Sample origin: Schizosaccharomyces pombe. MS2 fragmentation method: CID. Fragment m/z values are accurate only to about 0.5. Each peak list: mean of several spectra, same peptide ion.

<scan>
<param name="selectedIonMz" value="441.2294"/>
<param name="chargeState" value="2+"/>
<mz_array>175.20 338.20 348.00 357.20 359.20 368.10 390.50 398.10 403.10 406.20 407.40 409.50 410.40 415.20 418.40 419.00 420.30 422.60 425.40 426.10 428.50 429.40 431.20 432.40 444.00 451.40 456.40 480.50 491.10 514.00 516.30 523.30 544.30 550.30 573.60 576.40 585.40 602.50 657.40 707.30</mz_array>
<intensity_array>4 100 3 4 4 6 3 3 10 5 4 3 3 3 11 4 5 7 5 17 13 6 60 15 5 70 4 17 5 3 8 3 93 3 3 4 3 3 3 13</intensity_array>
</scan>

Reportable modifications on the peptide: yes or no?
Yes, namely cyclisation to pyroglutamate on Q1.

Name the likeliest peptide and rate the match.
Q(pyro)GYVIYR
Posterior probability: 95%

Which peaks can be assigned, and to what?
175.20  y1
338.20  y2
357.20  y5^2
431.20  b4
451.40  y3
516.30  a5
544.30  b5
550.30  y4
707.30  b6

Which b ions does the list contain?
b4, b5 and b6.

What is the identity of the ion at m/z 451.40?
Peak m/z 451.40 -> y3: the last 3 residues (IYR), charge 1+.